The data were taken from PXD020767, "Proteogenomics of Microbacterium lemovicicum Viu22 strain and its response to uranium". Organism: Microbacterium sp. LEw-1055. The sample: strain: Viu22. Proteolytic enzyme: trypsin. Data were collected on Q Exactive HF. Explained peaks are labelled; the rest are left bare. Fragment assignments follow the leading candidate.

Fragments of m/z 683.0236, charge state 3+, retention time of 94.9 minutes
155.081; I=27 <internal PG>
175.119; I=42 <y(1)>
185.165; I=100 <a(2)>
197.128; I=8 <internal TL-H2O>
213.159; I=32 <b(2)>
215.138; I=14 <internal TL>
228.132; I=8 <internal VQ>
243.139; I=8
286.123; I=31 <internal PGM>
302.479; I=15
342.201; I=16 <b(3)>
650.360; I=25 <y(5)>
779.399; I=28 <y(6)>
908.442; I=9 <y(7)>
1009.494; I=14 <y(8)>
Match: VIEIAPGMVQTEEFTLNR, 0.90
Modifications: none
Theoretical neutral mass: 2046.0456 Da
Precursor mass error: +1.7 ppm
Matched intensity: 94%
Cleavages seen: 7 of 17
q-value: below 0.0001
Neutral mass: 2046.049 Da